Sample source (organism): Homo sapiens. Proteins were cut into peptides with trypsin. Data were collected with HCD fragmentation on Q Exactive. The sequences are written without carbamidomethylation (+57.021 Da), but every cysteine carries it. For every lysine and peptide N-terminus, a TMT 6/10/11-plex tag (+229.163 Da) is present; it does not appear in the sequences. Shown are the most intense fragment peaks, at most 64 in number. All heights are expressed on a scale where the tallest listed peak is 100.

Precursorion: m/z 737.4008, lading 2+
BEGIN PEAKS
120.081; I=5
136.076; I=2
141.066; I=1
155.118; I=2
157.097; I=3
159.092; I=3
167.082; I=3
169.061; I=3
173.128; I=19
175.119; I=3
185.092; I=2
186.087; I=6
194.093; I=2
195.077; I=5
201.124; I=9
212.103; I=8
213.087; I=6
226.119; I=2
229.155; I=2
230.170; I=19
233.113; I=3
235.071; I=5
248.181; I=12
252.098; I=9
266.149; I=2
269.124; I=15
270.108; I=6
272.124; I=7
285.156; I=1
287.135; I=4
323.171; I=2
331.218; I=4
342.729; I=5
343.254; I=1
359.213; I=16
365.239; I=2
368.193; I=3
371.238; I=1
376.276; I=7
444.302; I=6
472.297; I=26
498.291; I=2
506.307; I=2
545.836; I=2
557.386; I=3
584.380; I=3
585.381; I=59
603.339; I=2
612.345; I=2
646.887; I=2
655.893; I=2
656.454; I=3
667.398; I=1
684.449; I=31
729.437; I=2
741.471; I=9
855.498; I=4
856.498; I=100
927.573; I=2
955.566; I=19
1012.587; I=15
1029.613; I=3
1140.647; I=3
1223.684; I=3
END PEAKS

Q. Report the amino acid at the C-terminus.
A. Aspartate (D).

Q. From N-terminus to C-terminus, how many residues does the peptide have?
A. Residues: 12.

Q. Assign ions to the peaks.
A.
ion	m/z
int. VG	157.097
int. TV-CO	173.128
int. GQ	186.087
int. TV	201.124
intact tag	230.170
y_2	233.113
int. GQT-H2O	269.124
int. VGD	272.124
int. VGQ	285.156
int. GQT	287.135
a_1	331.218
b_1	359.213
a_2	444.302
b_2	472.297
a_3	557.386
b_3	585.381
a_4	656.454
b_4	684.449
b_5	741.471
b_6	856.498
a_7	927.573
b_7	955.566
b_8	1012.587
b_9	1140.647
b_10-H2O	1223.684

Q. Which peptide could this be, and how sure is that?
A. EILVGDVGQTVD, high

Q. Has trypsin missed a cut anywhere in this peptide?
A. No, none.